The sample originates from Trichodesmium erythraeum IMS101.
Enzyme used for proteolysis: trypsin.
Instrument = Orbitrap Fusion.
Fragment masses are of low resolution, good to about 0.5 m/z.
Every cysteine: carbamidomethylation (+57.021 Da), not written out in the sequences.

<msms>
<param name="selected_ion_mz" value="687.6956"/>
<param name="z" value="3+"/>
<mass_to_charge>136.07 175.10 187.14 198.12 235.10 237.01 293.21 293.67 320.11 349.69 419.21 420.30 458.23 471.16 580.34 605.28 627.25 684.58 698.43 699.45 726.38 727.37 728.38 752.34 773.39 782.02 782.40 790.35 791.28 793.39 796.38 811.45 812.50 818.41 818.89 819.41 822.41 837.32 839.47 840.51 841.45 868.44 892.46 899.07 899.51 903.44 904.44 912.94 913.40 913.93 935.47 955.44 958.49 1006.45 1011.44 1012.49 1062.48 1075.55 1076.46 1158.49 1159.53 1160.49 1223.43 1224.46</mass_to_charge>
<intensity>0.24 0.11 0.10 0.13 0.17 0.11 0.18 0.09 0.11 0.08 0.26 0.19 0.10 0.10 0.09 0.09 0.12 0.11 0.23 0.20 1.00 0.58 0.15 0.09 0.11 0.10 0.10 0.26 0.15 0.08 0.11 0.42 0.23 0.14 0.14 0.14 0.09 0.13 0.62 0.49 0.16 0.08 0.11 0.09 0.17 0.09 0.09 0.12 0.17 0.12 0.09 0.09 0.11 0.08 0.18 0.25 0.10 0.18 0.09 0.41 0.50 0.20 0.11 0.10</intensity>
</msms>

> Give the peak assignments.
b(6) (726.38); b(7) (839.47); b(6) M+1 (727.37); a(7) (811.45); b(10) (1158.49); b(3) (419.21); y(6) (790.35); immonium Y (136.07); a(6) (698.43); y(9) (1075.55); a(2) (235.10); y(6) M+1 (791.28); y(5) (627.25); b(15)++ (912.94); b(13)++ (796.38); y(2) (237.01); y(13)++ or y(6)-NH3 (773.39); y(4) (471.16); y(7) (903.44); y(9) M+1 (1076.46); b(7)-NH3 or y(14)++ (822.41)

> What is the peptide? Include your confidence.
YVRPPIIFGDIYRPHAM(+15.99) (confident)

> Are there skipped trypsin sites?
No site was missed.

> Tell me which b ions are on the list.
b3, b6, b7, b10, b13 and b15.

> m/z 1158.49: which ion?
The ion b(10) accounts for m/z 1158.49: the first 10 residues (YVRPPIIFGD), charge 1+.

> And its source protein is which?
5-methyltetrahydropteroyltriglutamate--homocysteine methyltransferase (metE, Q117R7), residues 507 to 523.